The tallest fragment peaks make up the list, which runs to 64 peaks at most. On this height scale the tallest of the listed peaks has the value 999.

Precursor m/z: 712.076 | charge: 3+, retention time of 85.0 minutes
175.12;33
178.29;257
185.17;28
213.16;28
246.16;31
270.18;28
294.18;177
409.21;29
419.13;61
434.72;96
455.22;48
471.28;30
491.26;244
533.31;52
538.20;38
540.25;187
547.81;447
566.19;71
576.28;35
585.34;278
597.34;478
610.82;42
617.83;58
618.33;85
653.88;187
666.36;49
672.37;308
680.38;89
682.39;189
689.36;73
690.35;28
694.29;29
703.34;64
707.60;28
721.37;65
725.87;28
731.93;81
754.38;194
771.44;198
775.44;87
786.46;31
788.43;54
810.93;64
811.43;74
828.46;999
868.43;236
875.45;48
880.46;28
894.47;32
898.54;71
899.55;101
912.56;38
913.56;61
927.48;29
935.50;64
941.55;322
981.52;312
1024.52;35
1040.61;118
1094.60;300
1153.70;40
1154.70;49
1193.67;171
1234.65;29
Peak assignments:
175.12,y1
246.16,y2
585.34,y5
672.37,y6
771.44,y7
828.46,y8
941.55,y9
471.28,y9++
1040.61,y10
1153.70,y11
721.37,b6
868.43,b7
434.72,b7++
981.52,b8
491.26,b8++
1094.60,b9
547.81,b9++
1193.67,b10
597.34,b10++
653.88,b11++
682.39,b12++
731.93,b13++
775.44,b14++
811.43,y8-NH3
185.17,int IV-CO
213.16,int IV
270.18,int VLG
1154.70,y11 isotope
Sequence: HQIVENFLLVLGVSPEIAR
Match confidence: 99%
Mods: none | Molecular formula: C98H160N26O27 | Explained intensity: 69% | Cleavages seen: 11 of 18 | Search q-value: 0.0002 | Source protein: Transcriptional regulator MntR (mntR, Q8X7U4) | Location: 109-127 | Protein's organism: Escherichia coli

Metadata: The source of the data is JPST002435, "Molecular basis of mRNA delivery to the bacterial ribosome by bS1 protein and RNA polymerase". Species of origin: Escherichia coli. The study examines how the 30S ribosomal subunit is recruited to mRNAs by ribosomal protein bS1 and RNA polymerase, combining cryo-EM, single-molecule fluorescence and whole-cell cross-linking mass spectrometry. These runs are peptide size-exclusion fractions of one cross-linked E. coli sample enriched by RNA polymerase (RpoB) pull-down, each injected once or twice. Experimental condition: fraction: peptide SEC fraction 7. The digesting enzyme was trypsin. Setup: Orbitrap Fusion Lumos, HCD.